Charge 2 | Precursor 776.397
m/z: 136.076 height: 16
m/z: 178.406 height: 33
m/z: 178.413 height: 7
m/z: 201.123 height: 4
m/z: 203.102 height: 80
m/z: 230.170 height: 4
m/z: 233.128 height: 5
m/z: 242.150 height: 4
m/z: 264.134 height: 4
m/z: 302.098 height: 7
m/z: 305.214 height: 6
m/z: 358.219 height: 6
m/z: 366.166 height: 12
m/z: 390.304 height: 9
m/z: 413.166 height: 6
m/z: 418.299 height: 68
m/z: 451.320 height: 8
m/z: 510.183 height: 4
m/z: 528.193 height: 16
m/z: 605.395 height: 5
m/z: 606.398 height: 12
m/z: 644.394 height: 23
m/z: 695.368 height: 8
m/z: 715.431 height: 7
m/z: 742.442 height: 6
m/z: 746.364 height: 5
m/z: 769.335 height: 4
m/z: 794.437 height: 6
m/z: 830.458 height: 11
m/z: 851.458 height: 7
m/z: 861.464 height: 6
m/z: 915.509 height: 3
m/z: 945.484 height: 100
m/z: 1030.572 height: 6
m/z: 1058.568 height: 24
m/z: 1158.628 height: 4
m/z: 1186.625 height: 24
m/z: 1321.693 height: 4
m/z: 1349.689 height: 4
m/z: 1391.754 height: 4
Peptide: [TMTpro]-LPEADDIQYPS
Reliability: 99%
Could also be: none found
Bonds covered: 8 of 10 | Protein: Prolyl endopeptidase (PREP, P48147) | Location: 622-632 | Taxon: Homo sapiens | Observed mass: 1550.779 Da | Termini: one end was not made by the enzyme | Residues the ladder does not order: P2-E3, P10-S11
Annotation:
y2+	203.102
y3+	366.166
b1+	418.299
b3+	644.394
b4+	715.431
b5+	830.458
b6+	945.484
b7+	1058.568
b8+	1186.625
b9+	1349.689
a1+	390.304
a7+	1030.572
a8+	1158.628
a9+	1321.693
IQ internal	242.150
ADD internal	302.098
PEAD internal	413.166
PEADD internal	528.193
Y immonium	136.076
tag ion	305.214

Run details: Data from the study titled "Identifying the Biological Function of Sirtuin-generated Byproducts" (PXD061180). The sample under study is from Homo sapiens. The sample: strain: HCT116; material: cell lysate; extract: soluble fraction after 48-58 °C heat gradient; multiplexed treatments: water control, O-acetyl-ADP-ribose, ADP-ribose, nicotinamide, NAD, AMP (1 mM each). The proteins were cleaved with trypsin. MS instrument: Orbitrap Fusion Lumos | fragmentation: HCD.